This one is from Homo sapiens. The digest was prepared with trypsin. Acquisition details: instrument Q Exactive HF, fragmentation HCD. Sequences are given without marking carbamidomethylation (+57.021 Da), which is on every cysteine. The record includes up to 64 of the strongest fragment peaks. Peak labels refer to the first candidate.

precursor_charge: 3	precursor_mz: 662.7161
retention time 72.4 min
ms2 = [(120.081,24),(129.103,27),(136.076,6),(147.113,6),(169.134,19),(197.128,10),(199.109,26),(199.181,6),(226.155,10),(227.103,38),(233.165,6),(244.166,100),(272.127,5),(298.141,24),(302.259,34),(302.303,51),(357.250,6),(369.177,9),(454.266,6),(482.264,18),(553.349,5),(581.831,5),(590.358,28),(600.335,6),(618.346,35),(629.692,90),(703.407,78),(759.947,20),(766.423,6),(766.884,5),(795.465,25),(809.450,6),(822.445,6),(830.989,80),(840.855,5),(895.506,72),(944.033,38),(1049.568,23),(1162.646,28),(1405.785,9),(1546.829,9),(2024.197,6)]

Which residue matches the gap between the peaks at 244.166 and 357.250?
Taking the difference yields 113.084, in agreement with leucine or isoleucine (L/I), residue mass 113.084.

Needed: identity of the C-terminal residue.
K (lysine).

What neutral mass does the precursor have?
Mass (neutral) 1985.126 Da, computed as (m/z − 1.00728) × 3.

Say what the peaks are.
147.113 (y1 +K) | 244.166 (y2 +P) | 357.250 (y3 +L) | 590.358 (y10++) | 703.407 (y12++ +PE) | 759.947 (y13++ +L) | 795.465 (y14++ +A) | 830.989 (y15++ +A) | 895.506 (y16++ +E) | 944.033 (y17++ +P) | 629.692 (y17+++) | 197.128 (b2 +VP) | 129.103 (y1-H2O) | 226.155 (y2-H2O) | 169.134 (a2) | 199.109 (int PE-CO) | 227.103 (int PE) | 298.141 (int PEA) | 369.177 (int PEAA) | 482.264 (int PEAAL)

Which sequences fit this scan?
VPEAALPEVRLPEVELPK (confidence 99%)